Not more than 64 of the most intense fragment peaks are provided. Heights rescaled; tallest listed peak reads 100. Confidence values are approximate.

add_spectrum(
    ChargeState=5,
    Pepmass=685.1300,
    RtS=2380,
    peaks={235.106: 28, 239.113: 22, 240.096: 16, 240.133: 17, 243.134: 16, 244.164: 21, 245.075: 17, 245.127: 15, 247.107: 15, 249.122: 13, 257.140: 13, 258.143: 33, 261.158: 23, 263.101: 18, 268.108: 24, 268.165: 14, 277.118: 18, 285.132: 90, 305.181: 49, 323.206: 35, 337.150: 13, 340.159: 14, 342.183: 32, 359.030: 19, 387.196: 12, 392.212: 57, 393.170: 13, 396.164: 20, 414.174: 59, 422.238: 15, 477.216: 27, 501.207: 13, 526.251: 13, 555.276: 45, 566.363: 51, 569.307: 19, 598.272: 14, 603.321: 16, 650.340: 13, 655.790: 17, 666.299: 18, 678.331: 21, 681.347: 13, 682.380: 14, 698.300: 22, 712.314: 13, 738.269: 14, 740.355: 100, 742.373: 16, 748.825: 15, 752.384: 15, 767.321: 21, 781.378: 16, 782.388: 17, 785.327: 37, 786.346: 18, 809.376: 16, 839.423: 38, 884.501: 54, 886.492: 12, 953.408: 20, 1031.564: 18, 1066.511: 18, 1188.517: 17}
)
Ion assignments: 235.106: internal DF-CO | 243.134: internal LE | 245.075: internal ED | 249.122: internal EF-CO | 257.140: a(2) | 263.101: internal DF | 277.118: internal EF | 285.132: b(2) | 305.181: y(3) | 342.183: internal PMI | 392.212: y(4) | 393.170: b(6)²⁺ | 396.164: b(3)-H2O | 414.174: b(3) | 477.216: b(8)²⁺ | 501.207: internal EFHS | 526.251: internal PALED | 555.276: y(5) | 598.272: b(10)²⁺ | 655.790: b(11)²⁺ | 666.299: y(6)-NH3 | 698.300: b(5) | 740.355: y(7) | 748.825: b(13)²⁺ | 767.321: b(6)-H2O | 785.327: b(6) | 786.346: b(20)³⁺ | 839.423: y(8) | 1066.511: b(9)
Ranking:
  FHEFHSPALEDADFEN(deam)KPMILLVGQYSTGK | 85%
  FHEFHSPALEDADFENKPMILLVGQYSTGK picked at isotope +1 | 15%
Modifications: deamidation on N16
Calculated monoisotopic mass: 3420.6336 Da
Error: -5.8 ppm
Matched intensity: 56%
Backbone bonds with an ion: 15 of 29
Source protein: EH domain-containing protein 4 (EHD4, Q9H223)
Residues: 45-74
Measured neutral mass: 3420.614 Da

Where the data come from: The sample material stems from Homo sapiens. Sample details: material: urinary exosomes. Digestion enzyme: trypsin. The data were collected using HCD fragmentation.